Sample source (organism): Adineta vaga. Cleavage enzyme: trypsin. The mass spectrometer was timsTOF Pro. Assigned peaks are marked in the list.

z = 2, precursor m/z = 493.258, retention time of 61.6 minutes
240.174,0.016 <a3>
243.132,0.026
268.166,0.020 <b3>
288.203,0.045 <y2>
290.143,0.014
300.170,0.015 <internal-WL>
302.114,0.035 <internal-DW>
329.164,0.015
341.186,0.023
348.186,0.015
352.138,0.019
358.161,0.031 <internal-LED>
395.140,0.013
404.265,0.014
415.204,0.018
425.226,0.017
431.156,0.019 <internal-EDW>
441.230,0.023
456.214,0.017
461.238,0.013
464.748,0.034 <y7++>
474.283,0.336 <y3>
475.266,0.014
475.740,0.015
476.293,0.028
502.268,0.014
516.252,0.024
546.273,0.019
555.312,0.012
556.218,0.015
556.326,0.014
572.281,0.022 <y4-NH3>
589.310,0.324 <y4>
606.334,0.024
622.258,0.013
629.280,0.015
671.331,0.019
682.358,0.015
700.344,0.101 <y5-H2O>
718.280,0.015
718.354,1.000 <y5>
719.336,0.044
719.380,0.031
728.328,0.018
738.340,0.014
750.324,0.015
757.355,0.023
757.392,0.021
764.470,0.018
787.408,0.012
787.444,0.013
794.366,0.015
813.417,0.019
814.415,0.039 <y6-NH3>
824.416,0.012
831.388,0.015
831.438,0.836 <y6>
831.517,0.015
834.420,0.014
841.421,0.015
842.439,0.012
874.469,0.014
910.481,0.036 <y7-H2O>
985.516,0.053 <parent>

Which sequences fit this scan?
GPLEDWLR
Match confidence: secure

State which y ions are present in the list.
y2, y3, y4, y5, y6 and y7.

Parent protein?
Carbonic anhydrase (XAT740_LOCUS24946, A0A814Y5D6, Adineta ricciae), residues 135 to 142; it is shared, with other genes numbering 10.